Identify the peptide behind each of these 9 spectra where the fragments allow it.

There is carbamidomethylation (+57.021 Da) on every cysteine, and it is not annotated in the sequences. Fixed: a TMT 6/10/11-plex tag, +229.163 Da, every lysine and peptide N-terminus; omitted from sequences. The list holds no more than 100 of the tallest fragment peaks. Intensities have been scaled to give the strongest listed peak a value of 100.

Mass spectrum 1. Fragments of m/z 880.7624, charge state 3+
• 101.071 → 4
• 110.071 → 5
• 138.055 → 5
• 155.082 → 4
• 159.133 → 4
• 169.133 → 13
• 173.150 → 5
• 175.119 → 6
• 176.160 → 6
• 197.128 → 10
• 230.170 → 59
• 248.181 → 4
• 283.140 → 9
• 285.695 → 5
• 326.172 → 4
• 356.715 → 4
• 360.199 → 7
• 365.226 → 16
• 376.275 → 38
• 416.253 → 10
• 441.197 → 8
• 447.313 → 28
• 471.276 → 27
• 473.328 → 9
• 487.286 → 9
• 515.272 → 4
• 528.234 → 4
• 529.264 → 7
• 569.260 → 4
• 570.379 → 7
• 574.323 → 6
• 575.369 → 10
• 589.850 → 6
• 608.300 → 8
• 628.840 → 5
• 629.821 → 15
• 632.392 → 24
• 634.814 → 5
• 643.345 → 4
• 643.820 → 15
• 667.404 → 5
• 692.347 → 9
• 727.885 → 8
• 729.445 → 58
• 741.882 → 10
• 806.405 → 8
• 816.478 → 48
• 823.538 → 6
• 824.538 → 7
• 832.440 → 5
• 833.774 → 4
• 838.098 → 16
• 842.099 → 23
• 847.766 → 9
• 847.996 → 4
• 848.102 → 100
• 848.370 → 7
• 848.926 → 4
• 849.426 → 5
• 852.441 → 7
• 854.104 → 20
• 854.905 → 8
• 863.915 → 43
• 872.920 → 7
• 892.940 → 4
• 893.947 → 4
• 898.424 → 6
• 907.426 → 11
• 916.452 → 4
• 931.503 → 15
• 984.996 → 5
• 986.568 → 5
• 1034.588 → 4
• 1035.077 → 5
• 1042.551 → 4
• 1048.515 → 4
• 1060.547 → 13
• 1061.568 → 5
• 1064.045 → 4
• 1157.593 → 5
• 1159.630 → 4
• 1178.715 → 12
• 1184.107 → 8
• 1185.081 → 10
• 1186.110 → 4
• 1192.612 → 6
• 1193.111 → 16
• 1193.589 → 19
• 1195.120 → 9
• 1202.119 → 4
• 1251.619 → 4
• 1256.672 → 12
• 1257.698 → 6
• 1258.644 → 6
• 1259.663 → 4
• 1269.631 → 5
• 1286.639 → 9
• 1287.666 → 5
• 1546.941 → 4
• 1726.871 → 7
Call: WASS(+79.97)REETGAPVEDSPGQAK
Confidence: highly likely, 85%
Alternatives: WAS(+79.97)SREETGAPVEDSPGQAK, less likely, 10%; WASSREET(+79.97)GAPVEDSPGQAK, less likely, 5%
The peaks do not settle the modification site.
Peak labels for the leading candidate:
* 376.275 = y1+
* 447.313 = y2+
* 575.369 = y3+
* 632.392 = y4+
* 729.445 = y5+
* 365.226 = y5++
* 816.478 = y6+
* 931.503 = y7+
* 1060.547 = y8+
* 1256.672 = y10+
* 628.840 = y10++
* 416.253 = b1+
* 487.286 = b2+
* 574.323 = b3+
* 356.715 = y5-NH3++
* 984.996 = y17-H3PO4++
* 643.345 = b4-H3PO4+
* 529.264 = b7-H3PO4++
* 608.300 = b9-H3PO4++
* 1286.639 = b10-H3PO4+
* 643.820 = b10-H3PO4++
* 692.347 = b11-H3PO4++
* 741.882 = b12-H3PO4++
* 806.405 = b13-H3PO4++
* 863.915 = b14-H3PO4++
* 907.426 = b15-H3PO4++
* 848.102 = parent-H3PO4+++
* 155.082 = internal PG
* 169.133 = internal PV-CO
* 197.128 = internal PV
* 283.140 = internal PGQ
* 326.172 = internal PVE
* 441.197 = internal PVED
* 101.071 = imm(Q)
* 230.170 = whole tag

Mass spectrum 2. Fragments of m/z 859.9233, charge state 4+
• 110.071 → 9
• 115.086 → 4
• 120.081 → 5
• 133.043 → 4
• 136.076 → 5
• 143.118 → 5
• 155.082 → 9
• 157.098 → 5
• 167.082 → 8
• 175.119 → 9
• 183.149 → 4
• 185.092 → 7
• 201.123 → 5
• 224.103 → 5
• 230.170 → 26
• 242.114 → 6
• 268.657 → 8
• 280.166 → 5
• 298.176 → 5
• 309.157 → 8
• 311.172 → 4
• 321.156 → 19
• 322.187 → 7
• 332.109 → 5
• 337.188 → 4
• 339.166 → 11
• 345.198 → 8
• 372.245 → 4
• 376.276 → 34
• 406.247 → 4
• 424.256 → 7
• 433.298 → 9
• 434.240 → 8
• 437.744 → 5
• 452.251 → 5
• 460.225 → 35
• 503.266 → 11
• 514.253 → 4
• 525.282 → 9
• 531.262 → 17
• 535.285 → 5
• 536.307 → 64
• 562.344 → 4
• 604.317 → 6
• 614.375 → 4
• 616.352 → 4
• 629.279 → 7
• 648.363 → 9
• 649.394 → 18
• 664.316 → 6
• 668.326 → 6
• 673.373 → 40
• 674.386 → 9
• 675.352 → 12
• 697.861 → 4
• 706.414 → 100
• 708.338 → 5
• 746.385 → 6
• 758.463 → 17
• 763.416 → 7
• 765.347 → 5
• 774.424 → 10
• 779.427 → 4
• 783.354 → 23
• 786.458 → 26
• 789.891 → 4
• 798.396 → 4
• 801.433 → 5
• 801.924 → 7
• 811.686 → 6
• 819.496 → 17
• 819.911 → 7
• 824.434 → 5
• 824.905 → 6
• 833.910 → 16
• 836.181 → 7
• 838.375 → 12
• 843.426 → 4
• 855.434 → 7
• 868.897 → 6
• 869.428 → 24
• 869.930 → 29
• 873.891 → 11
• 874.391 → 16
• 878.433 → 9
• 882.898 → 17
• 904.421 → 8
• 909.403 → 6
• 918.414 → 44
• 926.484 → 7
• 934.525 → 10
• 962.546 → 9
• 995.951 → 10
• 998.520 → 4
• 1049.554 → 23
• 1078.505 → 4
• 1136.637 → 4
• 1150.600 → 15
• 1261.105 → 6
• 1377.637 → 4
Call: DDAPPVRS(+79.97)PTSCTAAPGPSLTDDIGLCK
Confidence: about even, 60%
Alternatives: DDAPPVRSPTS(+79.97)CTAAPGPSLTDDIGLCK, less likely, 20%; DDAPPVRSPT(+79.97)SCTAAPGPSLTDDIGLCK, less likely, 10%; DDAPPVRSPTSCT(+79.97)AAPGPSLTDDIGLCK, less likely, 5%
The peaks do not settle the modification site.
Peak labels for the leading candidate:
* 376.276 = y1+
* 536.307 = y2+
* 268.657 = y2++
* 649.394 = y3+
* 706.414 = y4+
* 819.496 = y5+
* 934.525 = y6+
* 1049.554 = y7+
* 525.282 = y7++
* 1150.600 = y8+
* 801.433 = y13++
* 345.198 = b1+
* 460.225 = b2+
* 531.262 = b3+
* 824.434 = b6+
* 882.898 = b14++
* 918.414 = b15++
* 664.316 = b10-H2O++
* 798.396 = b13-H3PO4++
* 838.375 = b13-H2O++
* 833.910 = b14-H3PO4++
* 873.891 = b14-H2O++
* 874.391 = b14-NH3++
* 869.428 = b15-H3PO4++
* 909.403 = b15-H2O++
* 503.266 = a3+
* 155.082 = internal PG
* 157.098 = internal PS-CO
* 167.082 = internal PS-H2O
* 185.092 = internal PS
* 201.123 = internal SL
* 224.103 = internal GPS-H2O
* 242.114 = internal GPS
* 280.166 = internal PSL-H2O
* 298.176 = internal PSL
* 332.109 = internal TDD
* 339.166 = internal PGPS
* 452.251 = internal PGPSL
* 514.253 = internal PSLTD
* 629.279 = internal PSLTDD
* 133.043 = imm(C(cam))
* 230.170 = whole tag
* 869.930 = b15-H3PO4++ iso1

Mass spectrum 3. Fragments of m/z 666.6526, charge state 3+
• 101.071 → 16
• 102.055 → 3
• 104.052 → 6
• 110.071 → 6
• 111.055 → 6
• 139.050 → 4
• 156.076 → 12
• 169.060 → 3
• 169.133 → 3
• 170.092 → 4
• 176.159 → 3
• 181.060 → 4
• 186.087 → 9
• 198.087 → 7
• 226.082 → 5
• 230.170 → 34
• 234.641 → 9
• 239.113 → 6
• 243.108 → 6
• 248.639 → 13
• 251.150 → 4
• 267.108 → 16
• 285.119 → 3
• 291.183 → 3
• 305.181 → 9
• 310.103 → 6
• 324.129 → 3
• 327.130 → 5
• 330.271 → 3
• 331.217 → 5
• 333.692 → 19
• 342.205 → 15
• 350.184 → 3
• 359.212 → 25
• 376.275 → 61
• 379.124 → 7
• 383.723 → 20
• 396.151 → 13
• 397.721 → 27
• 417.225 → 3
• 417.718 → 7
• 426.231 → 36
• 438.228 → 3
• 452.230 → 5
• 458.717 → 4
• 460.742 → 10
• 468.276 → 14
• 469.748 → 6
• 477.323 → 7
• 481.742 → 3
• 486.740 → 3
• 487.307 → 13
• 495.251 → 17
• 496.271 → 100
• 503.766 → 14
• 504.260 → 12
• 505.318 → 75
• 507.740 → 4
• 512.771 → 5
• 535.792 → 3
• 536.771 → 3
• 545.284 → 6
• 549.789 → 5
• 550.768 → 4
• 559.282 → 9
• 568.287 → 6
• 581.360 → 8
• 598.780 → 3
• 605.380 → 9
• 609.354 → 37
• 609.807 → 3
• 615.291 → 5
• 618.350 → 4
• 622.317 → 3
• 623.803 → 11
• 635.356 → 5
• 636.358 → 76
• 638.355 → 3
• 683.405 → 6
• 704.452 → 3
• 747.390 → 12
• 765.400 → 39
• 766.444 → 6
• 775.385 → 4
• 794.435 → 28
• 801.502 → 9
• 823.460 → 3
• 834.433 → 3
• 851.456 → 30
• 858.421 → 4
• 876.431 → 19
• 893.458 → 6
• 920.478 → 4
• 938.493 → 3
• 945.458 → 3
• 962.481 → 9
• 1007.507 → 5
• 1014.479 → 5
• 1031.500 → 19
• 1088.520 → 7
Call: EHLGQGSS(+79.97)QEMEK
Confidence: almost certain, 98%
Alternatives: none close
Peak labels:
* 376.275 = y1+
* 505.318 = y2+
* 636.358 = y3+
* 765.400 = y4+
* 893.458 = y5+
* 359.212 = b1+
* 496.271 = b2+
* 248.639 = b2++
* 609.354 = b3+
* 305.181 = b3++
* 333.692 = b4++
* 794.435 = b5+
* 397.721 = b5++
* 851.456 = b6+
* 426.231 = b6++
* 938.493 = b7+
* 469.748 = b7++
* 487.307 = y2-H2O+
* 618.350 = y3-H2O+
* 747.390 = y4-H2O+
* 876.431 = y5-NH3+
* 438.228 = y5-H2O++
* 962.481 = y6-H3PO4+
* 481.742 = y6-H3PO4++
* 834.433 = b6-NH3+
* 417.225 = b6-H2O++
* 417.718 = b6-NH3++
* 920.478 = b7-H2O+
* 460.742 = b7-H2O++
* 1007.507 = b8-H3PO4+
* 504.260 = b8-H3PO4++
* 568.287 = b9-H3PO4++
* 331.217 = a1+
* 468.276 = a2+
* 581.360 = a3+
* 766.444 = a5+
* 823.460 = a6+
* 186.087 = internal GQ
* 243.108 = internal GQG
* 251.150 = internal HL
* 101.071 = imm(Q)
* 102.055 = imm(E)
* 104.052 = imm(M)
* 110.071 = imm(H)
* 230.170 = whole tag

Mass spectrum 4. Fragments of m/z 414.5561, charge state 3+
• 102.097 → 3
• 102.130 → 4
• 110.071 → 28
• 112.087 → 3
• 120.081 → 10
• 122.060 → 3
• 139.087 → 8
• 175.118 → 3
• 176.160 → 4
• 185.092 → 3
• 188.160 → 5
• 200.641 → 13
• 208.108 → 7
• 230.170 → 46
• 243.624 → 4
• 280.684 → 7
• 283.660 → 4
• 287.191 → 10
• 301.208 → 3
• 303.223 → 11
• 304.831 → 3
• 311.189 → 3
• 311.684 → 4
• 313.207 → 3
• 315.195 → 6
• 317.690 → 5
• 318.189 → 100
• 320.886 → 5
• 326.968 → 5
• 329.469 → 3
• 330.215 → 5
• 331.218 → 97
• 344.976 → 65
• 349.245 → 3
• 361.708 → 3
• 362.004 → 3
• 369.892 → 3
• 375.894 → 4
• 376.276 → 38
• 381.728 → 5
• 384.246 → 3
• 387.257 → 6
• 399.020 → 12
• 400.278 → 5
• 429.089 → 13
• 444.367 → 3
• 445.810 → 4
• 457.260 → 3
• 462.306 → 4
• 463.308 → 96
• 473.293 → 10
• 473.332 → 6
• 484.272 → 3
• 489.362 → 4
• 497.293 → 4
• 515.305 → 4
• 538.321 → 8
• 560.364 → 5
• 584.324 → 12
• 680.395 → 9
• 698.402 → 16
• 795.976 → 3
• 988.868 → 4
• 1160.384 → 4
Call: TPSS(+79.97)PSK
Confidence: almost certain, 98%
Alternatives: none close
Peak labels:
* 376.276 = y1+
* 463.308 = y2+
* 560.364 = y3+
* 280.684 = y3++
* 331.218 = b1+
* 515.305 = b3+
* 315.195 = y4-H3PO4++
* 497.293 = b3-H2O+
* 584.324 = b4-H3PO4+
* 303.223 = a1+
* 400.278 = a2+
* 230.170 = whole tag

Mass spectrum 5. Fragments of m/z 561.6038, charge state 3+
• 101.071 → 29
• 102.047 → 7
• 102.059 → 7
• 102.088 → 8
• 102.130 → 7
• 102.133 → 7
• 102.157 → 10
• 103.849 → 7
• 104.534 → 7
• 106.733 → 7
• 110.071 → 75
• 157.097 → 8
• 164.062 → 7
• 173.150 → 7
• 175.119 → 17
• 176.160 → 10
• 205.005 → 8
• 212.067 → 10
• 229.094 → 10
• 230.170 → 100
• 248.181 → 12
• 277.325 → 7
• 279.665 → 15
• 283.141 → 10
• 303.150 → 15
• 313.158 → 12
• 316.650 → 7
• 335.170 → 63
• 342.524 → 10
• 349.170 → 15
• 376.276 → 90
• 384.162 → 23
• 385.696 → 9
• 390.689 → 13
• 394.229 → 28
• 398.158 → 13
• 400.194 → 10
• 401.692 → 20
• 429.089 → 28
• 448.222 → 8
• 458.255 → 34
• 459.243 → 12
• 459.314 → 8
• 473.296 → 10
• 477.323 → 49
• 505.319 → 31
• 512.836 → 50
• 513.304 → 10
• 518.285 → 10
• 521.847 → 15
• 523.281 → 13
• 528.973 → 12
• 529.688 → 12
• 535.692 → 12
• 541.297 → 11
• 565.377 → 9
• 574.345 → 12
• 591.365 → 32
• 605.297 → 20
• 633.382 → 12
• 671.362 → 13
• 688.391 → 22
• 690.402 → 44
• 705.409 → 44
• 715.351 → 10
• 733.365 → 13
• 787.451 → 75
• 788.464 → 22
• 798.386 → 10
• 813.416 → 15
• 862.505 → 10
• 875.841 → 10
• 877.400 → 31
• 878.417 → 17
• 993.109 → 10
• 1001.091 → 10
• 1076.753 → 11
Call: TS(+79.97)CHTPGQEK
Confidence: about even, 50%
Alternatives: T(+79.97)SCHTPGQEK, less likely, 35%; TSCHT(+79.97)PGQEK, less likely, 10%
The peaks do not settle the modification site.
Peak labels for the leading candidate:
* 376.276 = y1+
* 505.319 = y2+
* 633.382 = y3+
* 690.402 = y4+
* 787.451 = y5+
* 394.229 = y5++
* 342.524 = y7+++
* 398.158 = b4++
* 349.170 = b4-H3PO4++
* 448.222 = b6-H3PO4++
* 283.141 = internal PGQ
* 101.071 = imm(Q)
* 110.071 = imm(H)
* 230.170 = whole tag

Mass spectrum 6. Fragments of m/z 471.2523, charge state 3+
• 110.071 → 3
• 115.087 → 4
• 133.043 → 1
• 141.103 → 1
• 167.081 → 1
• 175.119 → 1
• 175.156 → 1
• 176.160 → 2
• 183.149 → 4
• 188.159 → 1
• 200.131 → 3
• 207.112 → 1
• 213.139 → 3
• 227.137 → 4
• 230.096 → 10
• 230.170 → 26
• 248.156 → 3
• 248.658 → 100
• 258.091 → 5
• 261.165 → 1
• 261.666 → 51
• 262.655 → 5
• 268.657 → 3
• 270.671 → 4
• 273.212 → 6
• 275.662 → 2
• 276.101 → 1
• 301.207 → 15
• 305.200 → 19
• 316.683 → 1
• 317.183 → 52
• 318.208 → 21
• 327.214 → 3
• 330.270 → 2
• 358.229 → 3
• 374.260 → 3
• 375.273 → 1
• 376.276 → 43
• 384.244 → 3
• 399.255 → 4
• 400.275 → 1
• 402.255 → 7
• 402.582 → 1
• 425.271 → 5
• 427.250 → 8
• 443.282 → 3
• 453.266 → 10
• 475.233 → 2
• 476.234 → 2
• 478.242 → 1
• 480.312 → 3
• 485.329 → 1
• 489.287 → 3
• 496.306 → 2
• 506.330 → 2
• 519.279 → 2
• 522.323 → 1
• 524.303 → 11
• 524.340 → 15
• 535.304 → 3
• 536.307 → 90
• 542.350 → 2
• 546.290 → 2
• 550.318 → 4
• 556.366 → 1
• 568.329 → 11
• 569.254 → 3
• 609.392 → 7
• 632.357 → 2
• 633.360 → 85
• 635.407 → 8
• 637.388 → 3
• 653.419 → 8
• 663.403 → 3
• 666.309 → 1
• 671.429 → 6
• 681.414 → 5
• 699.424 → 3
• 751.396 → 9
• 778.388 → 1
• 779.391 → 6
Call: ATS(+79.97)PLPCK
Confidence: almost certain, 99%
Alternatives: none close
Peak labels:
* 376.276 = y1+
* 536.307 = y2+
* 268.657 = y2++
* 633.360 = y3+
* 317.183 = y3++
* 301.207 = b1+
* 402.255 = b2+
* 569.254 = b3+
* 666.309 = b4+
* 779.391 = b5+
* 519.279 = y2-NH3+
* 384.244 = b2-H2O+
* 568.329 = b4-H3PO4+
* 681.414 = b5-H3PO4+
* 273.212 = a1+
* 374.260 = a2+
* 751.396 = a5+
* 230.096 = internal PC-CO
* 258.091 = internal PC
* 133.043 = imm(C(cam))
* 230.170 = whole tag

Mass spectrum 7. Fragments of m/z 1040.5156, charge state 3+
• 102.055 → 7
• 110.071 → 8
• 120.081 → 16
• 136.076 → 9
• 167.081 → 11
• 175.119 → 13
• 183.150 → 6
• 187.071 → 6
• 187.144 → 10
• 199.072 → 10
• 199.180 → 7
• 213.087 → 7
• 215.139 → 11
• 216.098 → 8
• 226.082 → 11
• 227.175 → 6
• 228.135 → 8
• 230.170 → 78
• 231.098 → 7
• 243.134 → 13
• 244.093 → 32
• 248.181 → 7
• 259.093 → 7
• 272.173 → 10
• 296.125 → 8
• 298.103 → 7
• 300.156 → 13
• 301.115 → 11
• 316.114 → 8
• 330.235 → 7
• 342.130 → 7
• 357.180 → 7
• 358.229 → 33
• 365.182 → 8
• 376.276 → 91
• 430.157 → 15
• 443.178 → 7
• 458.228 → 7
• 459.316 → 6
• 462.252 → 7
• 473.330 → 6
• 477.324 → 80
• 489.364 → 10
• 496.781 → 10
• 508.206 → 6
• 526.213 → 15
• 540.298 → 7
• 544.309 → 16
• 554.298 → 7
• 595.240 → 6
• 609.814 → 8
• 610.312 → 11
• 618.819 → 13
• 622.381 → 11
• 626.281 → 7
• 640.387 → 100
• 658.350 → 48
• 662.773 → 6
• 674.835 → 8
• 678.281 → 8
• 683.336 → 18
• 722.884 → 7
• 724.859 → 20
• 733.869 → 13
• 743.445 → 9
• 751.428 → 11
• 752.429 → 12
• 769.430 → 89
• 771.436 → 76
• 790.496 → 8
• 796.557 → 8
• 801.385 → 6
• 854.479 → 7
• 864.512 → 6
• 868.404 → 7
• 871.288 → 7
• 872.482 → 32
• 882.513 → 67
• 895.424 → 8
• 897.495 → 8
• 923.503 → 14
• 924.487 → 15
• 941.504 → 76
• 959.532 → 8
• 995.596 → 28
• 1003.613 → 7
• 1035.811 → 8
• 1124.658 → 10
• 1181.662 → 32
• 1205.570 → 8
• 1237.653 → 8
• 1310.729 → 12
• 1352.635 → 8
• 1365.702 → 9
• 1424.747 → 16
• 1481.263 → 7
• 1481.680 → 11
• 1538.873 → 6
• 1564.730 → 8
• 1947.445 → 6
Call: QWNLTS(+79.97)PSEETLNEGELLEYTK
Confidence: highly likely, 85%
Alternatives: QWNLTSPS(+79.97)EETLNEGELLEYTK, less likely, 10%
The peaks do not settle the modification site.
Peak labels for the leading candidate:
* 376.276 = y1+
* 477.324 = y2+
* 640.387 = y3+
* 769.430 = y4+
* 882.513 = y5+
* 995.596 = y6+
* 1181.662 = y8+
* 1424.747 = y10+
* 358.229 = b1+
* 544.309 = b2+
* 658.350 = b3+
* 771.436 = b4+
* 872.482 = b5+
* 459.316 = y2-H2O+
* 622.381 = y3-H2O+
* 854.479 = b5-H2O+
* 941.504 = b6-H3PO4+
* 330.235 = a1+
* 743.445 = a4+
* 187.071 = internal EG
* 187.144 = internal LT-CO
* 199.180 = internal LL-CO
* 213.087 = internal ET-H2O
* 215.139 = internal LT
* 216.098 = internal NE-CO
* 226.082 = internal NE-H2O
* 227.175 = internal LL
* 228.135 = internal NL
* 231.098 = internal ET
* 243.134 = internal EL
* 244.093 = internal NE
* 259.093 = internal EE
* 298.103 = internal EGE-H2O
* 300.156 = internal GEL
* 301.115 = internal NEG
* 316.114 = internal EGE
* 357.180 = internal LNE
* 430.157 = internal NEGE
* 443.178 = internal PSEE
* 458.228 = internal ETLN
* 102.055 = imm(E)
* 136.076 = imm(Y)
* 230.170 = whole tag

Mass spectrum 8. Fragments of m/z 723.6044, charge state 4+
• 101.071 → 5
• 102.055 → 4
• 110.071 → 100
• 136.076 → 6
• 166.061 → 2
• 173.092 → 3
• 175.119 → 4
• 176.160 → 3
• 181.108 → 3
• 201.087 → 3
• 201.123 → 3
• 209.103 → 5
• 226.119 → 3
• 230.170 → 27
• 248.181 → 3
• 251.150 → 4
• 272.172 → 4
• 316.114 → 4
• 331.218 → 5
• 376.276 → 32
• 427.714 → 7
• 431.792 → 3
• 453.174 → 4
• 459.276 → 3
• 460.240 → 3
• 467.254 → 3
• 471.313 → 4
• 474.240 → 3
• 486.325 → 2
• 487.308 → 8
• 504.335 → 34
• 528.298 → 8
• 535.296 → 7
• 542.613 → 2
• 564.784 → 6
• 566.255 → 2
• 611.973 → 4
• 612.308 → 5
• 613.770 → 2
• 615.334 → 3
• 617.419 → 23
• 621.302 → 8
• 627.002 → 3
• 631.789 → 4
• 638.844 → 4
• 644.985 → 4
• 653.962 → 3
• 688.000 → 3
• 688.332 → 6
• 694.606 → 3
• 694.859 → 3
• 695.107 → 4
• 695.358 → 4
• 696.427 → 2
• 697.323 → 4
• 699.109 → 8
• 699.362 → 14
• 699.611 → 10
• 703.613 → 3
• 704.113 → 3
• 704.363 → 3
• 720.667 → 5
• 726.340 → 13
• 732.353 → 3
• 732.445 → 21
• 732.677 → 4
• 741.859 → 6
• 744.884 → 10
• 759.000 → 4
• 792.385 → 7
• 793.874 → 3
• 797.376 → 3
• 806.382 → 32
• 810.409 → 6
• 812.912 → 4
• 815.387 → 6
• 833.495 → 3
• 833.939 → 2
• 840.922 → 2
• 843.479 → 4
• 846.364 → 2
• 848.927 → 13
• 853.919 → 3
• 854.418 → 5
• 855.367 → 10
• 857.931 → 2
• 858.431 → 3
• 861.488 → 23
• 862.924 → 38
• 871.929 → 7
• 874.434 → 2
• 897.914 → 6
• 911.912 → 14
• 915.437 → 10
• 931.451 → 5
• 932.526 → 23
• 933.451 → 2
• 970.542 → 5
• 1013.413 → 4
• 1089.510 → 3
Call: TQS(+79.97)SGQDGRPQEELHAEDLQK
Confidence: more likely than not, 80%
Alternatives: TQSS(+79.97)GQDGRPQEELHAEDLQK, less likely, 15%
The peaks do not settle the modification site.
Peak labels for the leading candidate:
* 376.276 = y1+
* 504.335 = y2+
* 617.419 = y3+
* 732.445 = y4+
* 861.488 = y5+
* 932.526 = y6+
* 535.296 = y7++
* 627.002 = y14+++
* 331.218 = b1+
* 459.276 = b2+
* 1013.413 = b7+
* 613.770 = b9++
* 855.367 = b13++
* 911.912 = b14++
* 653.962 = b15+++
* 759.000 = b18+++
* 486.325 = y2-H2O+
* 487.308 = y2-NH3+
* 843.479 = y5-H2O+
* 528.298 = b3-H3PO4+
* 615.334 = b4-H3PO4+
* 915.437 = b7-H3PO4+
* 564.784 = b9-H3PO4++
* 741.859 = b12-H3PO4++
* 806.382 = b13-H3PO4++
* 846.364 = b13-H2O++
* 862.924 = b14-H3PO4++
* 931.451 = b15-H3PO4++
* 699.109 = parent-H3PO4++++
* 173.092 = internal AE-CO
* 181.108 = internal HA-CO
* 201.087 = internal AE
* 209.103 = internal HA
* 226.119 = internal PQ
* 251.150 = internal LH
* 316.114 = internal AED
* 453.174 = internal HAED
* 101.071 = imm(Q)
* 102.055 = imm(E)
* 110.071 = imm(H)
* 230.170 = whole tag
* 699.362 = parent-H3PO4++++ iso1
* 699.611 = parent-H3PO4++++ iso2

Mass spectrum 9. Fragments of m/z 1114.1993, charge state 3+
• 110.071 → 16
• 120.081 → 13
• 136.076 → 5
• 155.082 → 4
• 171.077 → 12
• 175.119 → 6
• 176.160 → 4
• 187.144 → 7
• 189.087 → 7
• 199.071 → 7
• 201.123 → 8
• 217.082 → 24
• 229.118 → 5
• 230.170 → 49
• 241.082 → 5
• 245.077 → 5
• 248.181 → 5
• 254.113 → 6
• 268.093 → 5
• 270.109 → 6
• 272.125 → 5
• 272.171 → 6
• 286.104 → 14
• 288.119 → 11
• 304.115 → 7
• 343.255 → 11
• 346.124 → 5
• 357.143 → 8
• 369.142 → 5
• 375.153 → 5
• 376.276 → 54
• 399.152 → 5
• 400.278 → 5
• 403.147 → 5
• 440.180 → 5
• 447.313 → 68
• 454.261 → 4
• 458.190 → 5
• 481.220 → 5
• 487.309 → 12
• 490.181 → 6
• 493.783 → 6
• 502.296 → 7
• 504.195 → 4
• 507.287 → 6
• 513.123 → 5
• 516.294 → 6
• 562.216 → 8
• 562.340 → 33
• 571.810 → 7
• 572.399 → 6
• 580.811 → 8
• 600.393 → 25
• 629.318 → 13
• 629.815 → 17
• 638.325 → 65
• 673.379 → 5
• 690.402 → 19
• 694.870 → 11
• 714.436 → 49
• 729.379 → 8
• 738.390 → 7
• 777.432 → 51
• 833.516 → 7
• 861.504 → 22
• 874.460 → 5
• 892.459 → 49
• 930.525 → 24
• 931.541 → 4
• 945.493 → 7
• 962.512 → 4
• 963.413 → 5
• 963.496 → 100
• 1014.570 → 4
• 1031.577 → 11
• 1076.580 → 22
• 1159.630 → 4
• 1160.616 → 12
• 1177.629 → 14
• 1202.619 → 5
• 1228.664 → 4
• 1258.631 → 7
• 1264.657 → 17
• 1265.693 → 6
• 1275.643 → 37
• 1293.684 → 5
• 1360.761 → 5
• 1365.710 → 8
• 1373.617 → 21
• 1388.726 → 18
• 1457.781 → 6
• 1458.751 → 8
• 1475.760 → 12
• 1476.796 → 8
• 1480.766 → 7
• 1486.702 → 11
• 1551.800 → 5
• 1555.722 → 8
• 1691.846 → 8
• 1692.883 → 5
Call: LGSLNFS(+79.97)TEDLSSEADTSTIADSQDAK
Confidence: highly likely, 90%
Alternatives: LGSLNFST(+79.97)EDLSSEADTSTIADSQDAK, less likely, 10%
The peaks do not settle the modification site.
Peak labels for the leading candidate:
* 376.276 = y1+
* 447.313 = y2+
* 562.340 = y3+
* 690.402 = y4+
* 777.432 = y5+
* 892.459 = y6+
* 963.496 = y7+
* 1076.580 = y8+
* 1177.629 = y9+
* 1264.657 = y10+
* 1365.710 = y11+
* 343.255 = b1+
* 400.278 = b2+
* 487.309 = b3+
* 600.393 = b4+
* 714.436 = b5+
* 861.504 = b6+
* 1373.617 = b10+
* 1486.702 = b11+
* 673.379 = y4-NH3+
* 945.493 = y7-H2O+
* 930.525 = b7-H3PO4+
* 1031.577 = b8-H3PO4+
* 1160.616 = b9-H3PO4+
* 1275.643 = b10-H3PO4+
* 1388.726 = b11-H3PO4+
* 1475.760 = b12-H3PO4+
* 1555.722 = b12-H2O+
* 1691.846 = b14-H3PO4+
* 572.399 = a4+
* 171.077 = internal TS-H2O
* 189.087 = internal TS
* 199.071 = internal SE-H2O
* 201.123 = internal SL
* 217.082 = internal SE
* 229.118 = internal DL
* 245.077 = internal ED
* 270.109 = internal SEA-H2O
* 286.104 = internal SSE-H2O
* 288.119 = internal SEA
* 304.115 = internal SSE
* 346.124 = internal TED
* 375.153 = internal SSEA
* 403.147 = internal SEAD
* 513.123 = internal S(+79.97)TED
* 120.081 = imm(F)
* 230.170 = whole tag

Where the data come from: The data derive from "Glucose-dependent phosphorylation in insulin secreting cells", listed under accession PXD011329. The specimen is from Rattus norvegicus. RIPA lysis, TCEP reduction, iodoacetamide alkylation, methanol/chloroform precipitation, trypsin/LysC digestion, TMT10plex labelling and pooling, TiO2 phosphopeptide enrichment; nano RP-LC MS/MS on an LTQ Orbitrap Elite with C18 PepMap columns. Protease for the digest: trypsin. MS instrument: LTQ Orbitrap Elite.